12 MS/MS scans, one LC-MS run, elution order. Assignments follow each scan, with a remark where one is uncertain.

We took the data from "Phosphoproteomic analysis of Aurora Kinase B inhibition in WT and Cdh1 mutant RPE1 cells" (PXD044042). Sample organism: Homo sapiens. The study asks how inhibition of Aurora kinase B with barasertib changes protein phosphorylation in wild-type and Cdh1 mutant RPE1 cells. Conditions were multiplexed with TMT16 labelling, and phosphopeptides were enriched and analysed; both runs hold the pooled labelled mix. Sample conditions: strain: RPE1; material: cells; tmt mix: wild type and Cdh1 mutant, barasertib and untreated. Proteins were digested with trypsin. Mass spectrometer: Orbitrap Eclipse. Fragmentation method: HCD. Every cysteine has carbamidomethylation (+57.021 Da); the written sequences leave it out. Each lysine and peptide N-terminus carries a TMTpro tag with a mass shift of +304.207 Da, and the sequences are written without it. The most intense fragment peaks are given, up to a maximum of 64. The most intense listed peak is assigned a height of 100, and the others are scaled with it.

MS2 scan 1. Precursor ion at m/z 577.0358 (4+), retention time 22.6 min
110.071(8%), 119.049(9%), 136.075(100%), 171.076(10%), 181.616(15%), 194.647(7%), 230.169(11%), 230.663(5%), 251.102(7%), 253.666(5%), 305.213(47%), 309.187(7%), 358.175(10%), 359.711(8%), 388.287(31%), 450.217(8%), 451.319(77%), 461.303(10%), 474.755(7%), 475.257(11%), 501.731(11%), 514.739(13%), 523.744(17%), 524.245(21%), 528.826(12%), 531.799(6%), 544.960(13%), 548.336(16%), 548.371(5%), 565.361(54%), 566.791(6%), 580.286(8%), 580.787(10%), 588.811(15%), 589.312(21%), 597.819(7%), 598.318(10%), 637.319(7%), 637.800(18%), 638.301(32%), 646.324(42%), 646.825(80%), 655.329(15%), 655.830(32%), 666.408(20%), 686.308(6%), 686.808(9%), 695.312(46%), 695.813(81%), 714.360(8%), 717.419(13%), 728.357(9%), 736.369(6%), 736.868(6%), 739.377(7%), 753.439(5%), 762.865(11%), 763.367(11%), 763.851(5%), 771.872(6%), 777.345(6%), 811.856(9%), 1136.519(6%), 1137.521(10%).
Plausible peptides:
  S[Phospho]RSTTELDDYSTNK (prob. 80%)
  SRS[Phospho]TTELDDYSTNK (prob. 15%)
Localization is not certain.
Fragment matches (first sequence): 136.075 imm Y | 251.102 int YS | 305.213 intact tag | 309.187 b_3-H3PO4^2 | 358.175 b_3^2 | 359.711 b_4-H3PO4^2 | 450.217 b_5-H2O^2 | 451.319 y_1 | 474.755 b_6-H3PO4^2 | 514.739 b_6-H2O^2 | 523.744 b_6^2 | 524.245 b_6^2 iso1 | 548.336 y_2-NH3 | 565.361 y_2 | 580.286 b_7^2 | 580.787 b_7^2 iso1 | 588.811 b_8-H3PO4^2 | 589.312 b_8-H3PO4^2 iso1 | 637.800 b_8^2 | 646.324 b_9-H3PO4^2 | 666.408 y_3 | 686.308 b_9-H2O^2 | 686.808 b_9-H2O^2 iso1 | 695.312 b_9^2 | 736.369 y_10-H2O^2 | 736.868 y_10-H2O^2 iso1 | 753.439 y_4

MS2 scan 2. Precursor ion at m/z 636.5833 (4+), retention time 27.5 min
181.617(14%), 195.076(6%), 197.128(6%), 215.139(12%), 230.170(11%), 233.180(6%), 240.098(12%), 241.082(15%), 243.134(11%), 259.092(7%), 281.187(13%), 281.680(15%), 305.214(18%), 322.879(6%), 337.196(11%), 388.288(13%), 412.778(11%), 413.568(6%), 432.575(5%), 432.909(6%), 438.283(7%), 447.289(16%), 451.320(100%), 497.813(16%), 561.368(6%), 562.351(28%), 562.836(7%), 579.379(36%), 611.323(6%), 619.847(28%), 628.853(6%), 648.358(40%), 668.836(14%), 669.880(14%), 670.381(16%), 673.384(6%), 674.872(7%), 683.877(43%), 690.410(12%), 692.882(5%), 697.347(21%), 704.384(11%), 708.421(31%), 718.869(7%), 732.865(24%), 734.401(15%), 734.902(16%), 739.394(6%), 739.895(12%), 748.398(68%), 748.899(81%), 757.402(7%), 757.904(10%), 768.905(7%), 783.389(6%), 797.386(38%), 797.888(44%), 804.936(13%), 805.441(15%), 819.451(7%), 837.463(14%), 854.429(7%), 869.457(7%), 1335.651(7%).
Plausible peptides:
  SKS[Phospho]TEDGAELEEQK (prob. 80%)
  S[Phospho]KSTEDGAELEEQK (prob. 15%)
Localization is not certain.
Fragment matches (first sequence): 215.139 int EL-CO | 241.082 int EE-H2O | 243.134 int EL | 259.092 int EE | 281.680 y_2-NH3^2 | 305.214 intact tag | 412.778 b_2^2 | 447.289 b_3-H3PO4^2 | 451.320 y_1 | 497.813 b_4-H3PO4^2 | 561.368 y_2-H2O | 562.351 y_2-NH3 | 579.379 y_2 | 611.323 b_5^2 | 619.847 b_6-H3PO4^2 | 648.358 b_7-H3PO4^2 | 668.836 b_6^2 | 683.877 b_8-H3PO4^2 | 690.410 y_3-H2O | 697.347 b_7^2 | 708.421 y_3 | 732.865 b_8^2 | 748.398 b_9-H3PO4^2 | 748.899 b_9-H3PO4^2 iso1 | 797.386 b_9^2 | 797.888 b_9^2 iso1 | 804.936 b_10-H3PO4^2 | 805.441 b_10-H3PO4^2 iso1 | 819.451 y_4-H2O | 837.463 y_4 | 869.457 b_11-H3PO4^2

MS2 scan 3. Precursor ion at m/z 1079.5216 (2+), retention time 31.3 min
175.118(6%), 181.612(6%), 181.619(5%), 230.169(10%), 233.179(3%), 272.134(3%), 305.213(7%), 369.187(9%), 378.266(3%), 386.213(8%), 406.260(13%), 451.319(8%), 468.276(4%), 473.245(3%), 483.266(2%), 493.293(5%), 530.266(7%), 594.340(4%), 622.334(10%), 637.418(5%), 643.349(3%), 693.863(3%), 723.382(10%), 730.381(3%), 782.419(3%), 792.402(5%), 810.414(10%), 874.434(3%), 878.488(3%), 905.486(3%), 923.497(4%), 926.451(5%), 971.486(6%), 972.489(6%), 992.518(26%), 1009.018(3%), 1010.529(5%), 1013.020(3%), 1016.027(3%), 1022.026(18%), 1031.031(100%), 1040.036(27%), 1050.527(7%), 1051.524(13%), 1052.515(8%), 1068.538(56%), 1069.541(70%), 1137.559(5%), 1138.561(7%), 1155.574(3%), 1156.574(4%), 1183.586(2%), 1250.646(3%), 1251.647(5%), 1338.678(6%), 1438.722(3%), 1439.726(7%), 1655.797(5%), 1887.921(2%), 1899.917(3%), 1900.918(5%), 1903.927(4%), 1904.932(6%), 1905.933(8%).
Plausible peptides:
  TSETSIS[Phospho]PPGSSIGSPNR (prob. 99%)
Fragment matches: 175.118 y_1 | 272.134 y_2-NH3 | 305.213 intact tag | 369.187 y_3-NH3 | 378.266 a_1 | 386.213 y_3 | 406.260 b_1 | 473.245 y_4 | 493.293 b_2 | 530.266 y_5 | 594.340 a_3 | 622.334 b_3 | 643.349 y_6 | 723.382 b_4 | 730.381 y_7 | 782.419 a_5 | 792.402 b_5-H2O | 810.414 b_5 | 874.434 y_9 | 905.486 b_6-H2O | 923.497 b_6 | 971.486 y_10 | 972.489 y_10 iso1 | 992.518 b_7-H3PO4 | 1050.527 y_11-H2O | 1068.538 y_11 | 1069.541 y_11 iso1 | 1137.559 y_12-H3PO4 | 1250.646 y_13-H3PO4 | 1251.647 y_13-H3PO4 iso1 | 1438.722 y_15-H3PO4

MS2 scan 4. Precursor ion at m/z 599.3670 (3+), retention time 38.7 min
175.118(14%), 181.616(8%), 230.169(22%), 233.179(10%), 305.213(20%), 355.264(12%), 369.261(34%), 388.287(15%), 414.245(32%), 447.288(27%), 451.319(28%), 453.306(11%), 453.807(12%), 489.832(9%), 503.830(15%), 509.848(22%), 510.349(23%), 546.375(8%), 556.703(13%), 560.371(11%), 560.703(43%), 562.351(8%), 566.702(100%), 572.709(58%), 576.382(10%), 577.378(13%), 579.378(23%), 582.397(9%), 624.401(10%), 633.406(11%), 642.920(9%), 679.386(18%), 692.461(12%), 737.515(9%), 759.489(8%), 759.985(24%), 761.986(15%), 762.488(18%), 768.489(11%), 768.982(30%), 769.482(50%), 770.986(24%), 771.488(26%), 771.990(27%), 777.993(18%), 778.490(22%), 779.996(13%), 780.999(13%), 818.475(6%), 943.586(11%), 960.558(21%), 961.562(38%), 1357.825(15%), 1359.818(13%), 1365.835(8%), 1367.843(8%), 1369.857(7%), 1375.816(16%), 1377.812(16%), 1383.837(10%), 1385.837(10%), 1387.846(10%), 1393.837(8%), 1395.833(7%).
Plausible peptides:
  KSS[Phospho]LLQK (prob. 80%)
  KS[Phospho]SLLQK (prob. 20%)
Localization is not certain.
Fragment matches (first sequence): 305.213 intact tag | 369.261 b_1^2 | 447.288 b_3-H3PO4^2 | 451.319 y_1 | 503.830 b_4-H3PO4^2 | 560.371 b_5-H3PO4^2 | 562.351 y_2-NH3 | 566.702 p-H3PO4^3 | 579.378 y_2 | 624.401 b_6-H3PO4^2 | 692.461 y_3 | 737.515 b_1

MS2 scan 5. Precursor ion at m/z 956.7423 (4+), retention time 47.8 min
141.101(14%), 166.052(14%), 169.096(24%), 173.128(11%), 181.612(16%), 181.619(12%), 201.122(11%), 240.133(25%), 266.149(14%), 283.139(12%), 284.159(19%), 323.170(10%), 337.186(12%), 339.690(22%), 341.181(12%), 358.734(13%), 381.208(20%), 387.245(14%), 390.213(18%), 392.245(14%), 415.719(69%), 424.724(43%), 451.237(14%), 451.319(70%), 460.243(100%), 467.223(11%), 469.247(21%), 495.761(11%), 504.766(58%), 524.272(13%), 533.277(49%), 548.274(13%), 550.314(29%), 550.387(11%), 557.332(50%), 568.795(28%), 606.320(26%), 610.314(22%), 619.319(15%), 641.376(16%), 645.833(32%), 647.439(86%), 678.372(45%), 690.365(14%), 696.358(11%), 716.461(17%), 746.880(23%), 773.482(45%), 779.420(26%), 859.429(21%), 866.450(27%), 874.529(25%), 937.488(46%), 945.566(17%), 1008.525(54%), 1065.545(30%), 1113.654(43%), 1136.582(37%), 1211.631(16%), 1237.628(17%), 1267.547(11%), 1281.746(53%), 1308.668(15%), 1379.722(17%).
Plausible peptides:
  SSAQTSAAGATATTSTSSTVTVTAPAPAATGS[Phospho]PVK (prob. 99%)
Fragment matches: 141.101 int AP-CO | 169.096 int AP | 173.128 int TV-CO | 201.122 int TV | 240.133 int APA | 266.149 int PAP | 337.186 int APAP | 341.181 int TAPA | 358.734 y_4-H3PO4^2 | 387.245 y_5-H3PO4^2 | 392.245 b_1 | 451.319 y_1 | 550.314 b_3 | 550.387 y_2 | 557.332 y_9-H3PO4^2 | 606.320 y_9^2 | 641.376 y_11-H3PO4^2 | 647.439 y_3 | 678.372 b_4 | 690.365 y_11^2 | 716.461 y_4-H3PO4 | 773.482 y_5-H3PO4 | 779.420 b_5 | 866.450 b_6 | 874.529 y_6-H3PO4 | 937.488 b_7 | 945.566 y_7-H3PO4 | 1008.525 b_8 | 1065.545 b_9 | 1113.654 y_9-H3PO4 | 1136.582 b_10 | 1211.631 y_9 | 1237.628 b_11 | 1281.746 y_11-H3PO4 | 1308.668 b_12 | 1379.722 y_11

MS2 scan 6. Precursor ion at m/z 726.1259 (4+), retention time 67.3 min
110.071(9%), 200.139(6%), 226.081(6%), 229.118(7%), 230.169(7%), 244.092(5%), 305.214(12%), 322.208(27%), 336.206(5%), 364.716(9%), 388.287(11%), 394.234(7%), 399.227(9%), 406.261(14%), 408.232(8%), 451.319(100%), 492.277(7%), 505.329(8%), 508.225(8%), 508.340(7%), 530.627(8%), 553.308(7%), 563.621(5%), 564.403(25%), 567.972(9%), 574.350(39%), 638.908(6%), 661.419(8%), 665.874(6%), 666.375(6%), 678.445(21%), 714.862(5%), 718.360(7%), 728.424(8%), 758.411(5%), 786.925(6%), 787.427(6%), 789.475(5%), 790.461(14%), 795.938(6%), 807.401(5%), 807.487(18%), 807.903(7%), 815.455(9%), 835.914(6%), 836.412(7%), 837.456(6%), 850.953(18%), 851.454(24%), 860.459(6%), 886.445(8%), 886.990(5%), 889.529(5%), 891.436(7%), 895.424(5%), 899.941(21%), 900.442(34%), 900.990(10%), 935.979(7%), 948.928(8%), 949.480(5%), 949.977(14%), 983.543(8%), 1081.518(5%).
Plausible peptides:
  TVS[Phospho]PGSVS[Phospho]PIHGQGQVVENLK (prob. 98%)
Fragment matches: 110.071 imm H | 226.081 int EN-H2O | 229.118 int VE | 244.092 int EN | 305.214 intact tag | 406.261 b_1 | 451.319 y_1 | 505.329 b_2 | 564.403 y_2 | 574.350 b_3-H3PO4 | 661.419 y_3-NH3 | 678.445 y_3 | 714.862 b_11-H3PO4^2 | 728.424 b_5-H3PO4 | 789.475 y_4-H2O | 790.461 y_4-NH3 | 807.401 b_13-H3PO4^2 | 807.487 y_4 | 807.903 b_13-H3PO4^2 iso1 | 815.455 b_6-H3PO4 | 835.914 b_14-H3PO4^2 | 836.412 b_14-H3PO4^2 iso1 | 889.529 y_5-NH3 | 895.424 b_6-H2O | 899.941 b_15-H3PO4^2 | 900.442 b_15-H3PO4^2 iso1 | 948.928 b_15^2 | 949.480 b_16-H3PO4^2 | 1081.518 b_8-H3PO4

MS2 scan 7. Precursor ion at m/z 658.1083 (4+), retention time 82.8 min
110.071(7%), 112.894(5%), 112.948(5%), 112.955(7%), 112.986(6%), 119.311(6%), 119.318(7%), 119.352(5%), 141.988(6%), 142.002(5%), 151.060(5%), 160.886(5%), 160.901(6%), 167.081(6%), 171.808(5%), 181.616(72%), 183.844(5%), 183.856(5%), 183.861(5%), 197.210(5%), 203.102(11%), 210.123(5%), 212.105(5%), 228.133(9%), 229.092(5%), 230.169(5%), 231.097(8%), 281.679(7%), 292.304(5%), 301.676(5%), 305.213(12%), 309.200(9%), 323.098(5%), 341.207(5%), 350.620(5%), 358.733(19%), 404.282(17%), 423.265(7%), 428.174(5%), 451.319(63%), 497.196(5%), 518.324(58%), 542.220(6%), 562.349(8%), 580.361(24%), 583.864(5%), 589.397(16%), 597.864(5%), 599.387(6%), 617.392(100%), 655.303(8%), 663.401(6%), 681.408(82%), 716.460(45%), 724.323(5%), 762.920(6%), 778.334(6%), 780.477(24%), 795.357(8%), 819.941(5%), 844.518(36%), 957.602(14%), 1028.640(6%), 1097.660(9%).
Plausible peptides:
  VNVVQLAS[Phospho]PSENNLVTEK (prob. 90%)
  VNVVQLASPS[Phospho]ENNLVTEK (prob. 5%)
Localization is not certain.
Fragment matches (first sequence): 203.102 int TE-CO | 228.133 int VQ | 229.092 int NN | 231.097 int TE | 281.679 y_2-H2O^2 | 305.213 intact tag | 341.207 y_3^2 | 404.282 b_1 | 428.174 int PSEN | 451.319 y_1 | 518.324 b_2 | 542.220 int PSENN | 562.349 y_2-H2O | 580.361 y_2 | 589.397 a_3 | 599.387 b_3-H2O | 617.392 b_3 | 655.303 int PSENNL | 663.401 y_3-H2O | 681.408 y_3 | 716.460 b_4 | 780.477 y_4 | 844.518 b_5 | 957.602 b_6 | 1028.640 b_7 | 1097.660 b_8-H3PO4

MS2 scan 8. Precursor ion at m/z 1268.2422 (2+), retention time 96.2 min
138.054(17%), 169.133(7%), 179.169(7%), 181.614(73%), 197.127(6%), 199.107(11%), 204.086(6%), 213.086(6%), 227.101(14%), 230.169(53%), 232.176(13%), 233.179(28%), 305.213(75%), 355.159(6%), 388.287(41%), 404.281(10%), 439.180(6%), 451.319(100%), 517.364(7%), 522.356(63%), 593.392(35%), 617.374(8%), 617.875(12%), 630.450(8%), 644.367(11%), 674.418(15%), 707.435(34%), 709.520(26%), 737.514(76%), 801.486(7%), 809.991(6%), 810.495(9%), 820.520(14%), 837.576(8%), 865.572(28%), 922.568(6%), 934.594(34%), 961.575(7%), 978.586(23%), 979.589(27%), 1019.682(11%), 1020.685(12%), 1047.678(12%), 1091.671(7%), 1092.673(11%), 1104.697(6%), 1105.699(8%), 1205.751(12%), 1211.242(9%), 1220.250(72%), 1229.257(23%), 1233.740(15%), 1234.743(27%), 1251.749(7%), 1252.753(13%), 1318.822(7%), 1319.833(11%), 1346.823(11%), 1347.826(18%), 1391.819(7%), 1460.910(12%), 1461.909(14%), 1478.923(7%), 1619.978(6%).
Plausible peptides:
  KQS[Phospho]LGELIGTLNAAK (prob. 99%)
Fragment matches: 305.213 intact tag | 451.319 y_1 | 522.356 y_2 | 593.392 y_3 | 707.435 y_4 | 709.520 a_1 | 737.514 b_1 | 820.520 y_5 | 837.576 a_2 | 865.572 b_2 | 934.594 b_3-H3PO4 | 978.586 y_7 | 979.589 y_7 iso1 | 1047.678 b_4-H3PO4 | 1091.671 y_8 | 1104.697 b_5-H3PO4 | 1105.699 b_5-H3PO4 iso1 | 1233.740 b_6-H3PO4 | 1346.823 b_7-H3PO4 | 1347.826 b_7-H3PO4 iso1

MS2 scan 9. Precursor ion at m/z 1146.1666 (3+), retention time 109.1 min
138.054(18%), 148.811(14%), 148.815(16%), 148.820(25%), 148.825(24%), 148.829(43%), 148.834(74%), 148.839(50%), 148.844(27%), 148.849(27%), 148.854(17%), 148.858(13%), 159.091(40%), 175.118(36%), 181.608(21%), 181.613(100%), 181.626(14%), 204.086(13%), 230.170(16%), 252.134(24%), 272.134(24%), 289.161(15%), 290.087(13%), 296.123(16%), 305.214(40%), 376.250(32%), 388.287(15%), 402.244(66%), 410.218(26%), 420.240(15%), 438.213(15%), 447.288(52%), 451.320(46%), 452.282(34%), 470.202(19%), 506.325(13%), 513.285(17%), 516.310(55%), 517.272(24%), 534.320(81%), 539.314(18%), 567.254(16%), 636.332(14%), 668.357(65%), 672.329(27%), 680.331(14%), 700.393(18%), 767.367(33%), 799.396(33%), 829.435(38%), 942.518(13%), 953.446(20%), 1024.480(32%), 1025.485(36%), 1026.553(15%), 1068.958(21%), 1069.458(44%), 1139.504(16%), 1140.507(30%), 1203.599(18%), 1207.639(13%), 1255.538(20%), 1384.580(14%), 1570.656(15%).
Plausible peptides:
  AASPS[Phospho]ELTCPPGWEWEDDAWSYDINR (prob. 90%)
  AAS[Phospho]PSELTCPPGWEWEDDAWSYDINR (prob. 10%)
Localization is not certain.
Fragment matches (first sequence): 159.091 imm W | 175.118 y_1 | 252.134 int PPG | 272.134 y_2-NH3 | 289.161 y_2 | 305.214 intact tag | 376.250 b_1 | 402.244 y_3 | 438.213 int PPGW | 447.288 b_2 | 470.202 int PGWE | 506.325 a_3 | 516.310 b_3-H2O | 517.272 y_4 | 534.320 b_3 | 567.254 int PPGWE | 680.331 y_5 | 700.393 b_5-H3PO4 | 767.367 y_6 | 829.435 b_6-H3PO4 | 942.518 b_7-H3PO4 | 953.446 y_7 | 1024.480 y_8 | 1025.485 y_8 iso1 | 1139.504 y_9 | 1203.599 b_9-H3PO4 | 1255.538 y_20^2

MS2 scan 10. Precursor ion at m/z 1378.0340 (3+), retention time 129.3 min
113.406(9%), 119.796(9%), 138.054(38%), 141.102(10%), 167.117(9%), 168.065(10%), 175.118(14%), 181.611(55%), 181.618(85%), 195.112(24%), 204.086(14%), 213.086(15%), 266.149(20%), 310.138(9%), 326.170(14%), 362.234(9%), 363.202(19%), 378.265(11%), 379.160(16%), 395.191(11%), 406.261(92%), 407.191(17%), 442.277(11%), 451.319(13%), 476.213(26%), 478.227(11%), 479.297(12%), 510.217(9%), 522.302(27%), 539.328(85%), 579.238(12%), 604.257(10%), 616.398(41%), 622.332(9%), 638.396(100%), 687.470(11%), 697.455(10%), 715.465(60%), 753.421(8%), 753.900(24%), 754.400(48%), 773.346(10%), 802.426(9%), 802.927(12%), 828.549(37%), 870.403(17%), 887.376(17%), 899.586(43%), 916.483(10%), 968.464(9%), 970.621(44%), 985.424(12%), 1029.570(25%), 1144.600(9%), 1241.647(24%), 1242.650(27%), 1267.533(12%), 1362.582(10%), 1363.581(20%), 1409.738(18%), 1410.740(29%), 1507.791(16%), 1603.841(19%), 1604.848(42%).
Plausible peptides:
  TPLVLAAPPPDS[Phospho]PPAEDVYDVPPPAPDLYDVPPGLR (prob. 95%)
Fragment matches: 167.117 int PP-CO | 175.118 y_1 | 195.112 int PP | 213.086 int PD | 266.149 int APP | 310.138 int PPD | 326.170 int PDL | 363.202 int APPP | 378.265 a_1 | 395.191 int PPAE | 406.261 b_1 | 407.191 int PPPD | 442.277 y_4 | 478.227 int PPAPD | 510.217 int PPAED | 522.302 y_5-NH3 | 539.328 y_5 | 604.257 int PDLYD | 616.398 b_3 | 638.396 y_6 | 687.470 a_4 | 697.455 b_4-H2O | 715.465 b_4 | 753.421 y_7 | 753.900 y_14^2 | 802.426 y_15^2 | 802.927 y_15^2 iso1 | 828.549 b_5 | 899.586 b_6 | 916.483 y_8 | 970.621 b_7 | 1029.570 y_9 | 1144.600 y_10 | 1241.647 y_11 | 1242.650 y_11 iso1 | 1409.738 y_13 | 1410.740 y_13 iso1 | 1603.841 y_15

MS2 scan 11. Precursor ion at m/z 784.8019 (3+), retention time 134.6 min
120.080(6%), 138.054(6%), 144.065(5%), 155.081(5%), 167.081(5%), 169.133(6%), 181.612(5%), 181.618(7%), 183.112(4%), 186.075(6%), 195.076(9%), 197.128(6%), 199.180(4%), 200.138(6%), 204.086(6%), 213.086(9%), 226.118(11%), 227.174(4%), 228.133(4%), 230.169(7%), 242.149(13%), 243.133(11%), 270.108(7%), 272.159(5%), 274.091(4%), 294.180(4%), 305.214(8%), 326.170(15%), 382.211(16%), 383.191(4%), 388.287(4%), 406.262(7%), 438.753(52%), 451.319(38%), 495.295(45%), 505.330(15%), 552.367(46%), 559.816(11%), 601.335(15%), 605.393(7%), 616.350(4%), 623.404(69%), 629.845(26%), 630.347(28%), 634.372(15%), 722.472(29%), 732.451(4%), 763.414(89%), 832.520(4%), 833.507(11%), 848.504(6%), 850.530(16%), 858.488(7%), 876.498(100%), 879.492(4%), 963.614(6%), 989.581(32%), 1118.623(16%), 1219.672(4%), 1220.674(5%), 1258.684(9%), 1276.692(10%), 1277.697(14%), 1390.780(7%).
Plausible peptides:
  TVEELLETGLIQVATK (prob. 99%)
Fragment matches: 199.180 int LL-CO | 200.138 int QV-CO | 227.174 int LL | 228.133 int QV | 242.149 int IQ | 243.133 int EL | 272.159 int TGL | 305.214 intact tag | 406.262 b_1 | 451.319 y_1 | 505.330 b_2 | 552.367 y_2 | 605.393 y_3-H2O | 623.404 y_3 | 634.372 b_3 | 722.472 y_4 | 763.414 b_4 | 832.520 y_5-H2O | 833.507 y_5-NH3 | 848.504 a_5 | 850.530 y_5 | 858.488 b_5-H2O | 876.498 b_5 | 963.614 y_6 | 989.581 b_6 | 1118.623 b_7 | 1219.672 b_8 | 1220.674 b_8 iso1 | 1258.684 b_9-H2O | 1276.692 b_9 | 1277.697 b_9 iso1

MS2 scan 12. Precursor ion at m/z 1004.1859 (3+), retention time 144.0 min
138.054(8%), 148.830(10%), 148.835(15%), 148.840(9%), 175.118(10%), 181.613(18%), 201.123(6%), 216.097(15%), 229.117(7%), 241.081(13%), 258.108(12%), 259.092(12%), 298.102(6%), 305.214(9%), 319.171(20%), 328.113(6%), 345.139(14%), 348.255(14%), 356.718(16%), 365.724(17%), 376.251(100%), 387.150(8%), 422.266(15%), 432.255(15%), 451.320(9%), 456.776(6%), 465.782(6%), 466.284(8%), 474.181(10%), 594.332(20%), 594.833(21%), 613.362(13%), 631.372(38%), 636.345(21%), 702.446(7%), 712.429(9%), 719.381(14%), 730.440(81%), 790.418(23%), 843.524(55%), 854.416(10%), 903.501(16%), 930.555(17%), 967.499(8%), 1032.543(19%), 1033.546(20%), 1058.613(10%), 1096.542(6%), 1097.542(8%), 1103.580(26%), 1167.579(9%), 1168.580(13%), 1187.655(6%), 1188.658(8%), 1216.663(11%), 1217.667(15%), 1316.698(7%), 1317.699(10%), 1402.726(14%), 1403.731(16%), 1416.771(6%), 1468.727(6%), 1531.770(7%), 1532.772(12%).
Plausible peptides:
  APGTVLSQEEVEGELAELAM[Oxidation]GFLGSR (prob. 99%)
Fragment matches: 175.118 y_1 | 201.123 int TV | 216.097 int SQ | 229.117 int EV | 241.081 int EE-H2O | 258.108 int QE | 259.092 int EE | 305.214 intact tag | 319.171 y_3 | 345.139 int SQE | 348.255 a_1 | 376.251 b_1 | 387.150 int QEE | 432.255 y_4 | 474.181 int SQEE | 613.362 b_4-H2O | 631.372 b_4 | 636.345 y_6 | 702.446 a_5 | 712.429 b_5-H2O | 719.381 y_7-CH4SO | 730.440 b_5 | 790.418 y_8-CH4SO | 843.524 b_6 | 854.416 y_8 | 903.501 y_9-CH4SO | 930.555 b_7 | 967.499 y_9 | 1032.543 y_10-CH4SO | 1033.546 y_10-CH4SO iso1 | 1058.613 b_8 | 1096.542 y_10 | 1097.542 y_10 iso1 | 1103.580 y_11-CH4SO | 1167.579 y_11 | 1168.580 y_11 iso1 | 1187.655 b_9 | 1188.658 b_9 iso1 | 1216.663 y_12-CH4SO | 1217.667 y_12-CH4SO iso1 | 1316.698 b_10 | 1317.699 b_10 iso1 | 1402.726 y_14-CH4SO | 1403.731 y_14-CH4SO iso1 | 1531.770 y_15-CH4SO | 1532.772 y_15-CH4SO iso1